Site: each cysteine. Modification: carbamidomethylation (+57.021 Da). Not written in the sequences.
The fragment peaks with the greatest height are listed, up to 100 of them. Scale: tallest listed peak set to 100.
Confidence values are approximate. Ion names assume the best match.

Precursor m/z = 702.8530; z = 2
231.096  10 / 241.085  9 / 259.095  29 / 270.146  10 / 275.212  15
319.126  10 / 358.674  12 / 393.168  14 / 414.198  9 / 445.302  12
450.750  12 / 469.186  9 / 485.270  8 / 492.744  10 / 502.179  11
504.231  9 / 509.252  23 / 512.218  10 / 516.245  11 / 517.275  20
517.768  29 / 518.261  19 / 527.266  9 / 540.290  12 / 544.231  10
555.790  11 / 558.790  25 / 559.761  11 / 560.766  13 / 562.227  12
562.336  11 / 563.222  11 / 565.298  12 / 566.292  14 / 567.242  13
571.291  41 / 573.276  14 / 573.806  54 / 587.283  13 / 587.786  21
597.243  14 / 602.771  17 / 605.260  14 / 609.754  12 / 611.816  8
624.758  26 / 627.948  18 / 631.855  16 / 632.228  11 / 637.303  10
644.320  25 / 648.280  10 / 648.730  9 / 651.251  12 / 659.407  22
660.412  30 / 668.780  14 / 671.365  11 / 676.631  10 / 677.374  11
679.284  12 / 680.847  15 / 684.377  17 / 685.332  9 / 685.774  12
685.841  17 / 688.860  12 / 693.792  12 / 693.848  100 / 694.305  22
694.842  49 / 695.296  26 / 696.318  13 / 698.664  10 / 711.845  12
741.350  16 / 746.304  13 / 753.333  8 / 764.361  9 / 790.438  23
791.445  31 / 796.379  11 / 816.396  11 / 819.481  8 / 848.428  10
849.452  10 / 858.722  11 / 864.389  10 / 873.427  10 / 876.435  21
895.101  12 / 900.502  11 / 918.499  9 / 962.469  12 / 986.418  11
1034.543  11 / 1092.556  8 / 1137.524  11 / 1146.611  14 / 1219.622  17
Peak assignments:
  275.212 y2
  659.407 y6
  790.438 y7
  918.499 y8
  517.275 y9++
  1146.611 y10
  573.806 y10++
  259.095 b2
  746.304 b6
  900.502 y8-H2O
  450.750 y8-H2O++
  565.298 y10-NH3++
  241.085 b2-H2O
  469.186 b4-H2O
  597.243 b5-H2O
  231.096 a2
  693.848 parent-H2O++
Suggested sequence: EEIDQMVDAVKK
Confidence in the match: 99%
Calculated mass: 1403.6966 Da | Precursor mass error: -3.7 ppm | Matched intensity: 24% | Neutral mass: 1403.691 Da | Stretches of unproven order: V7-V10

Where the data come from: The material is from Flavobacterium sp. F52. Conditions of this sample: strain: DSM2064 (UW101); material: whole cells; medium: minimal A medium with xyloglucan. Protein digestion was performed with trypsin. The mass spectrometer used for acquisition was Orbitrap Fusion.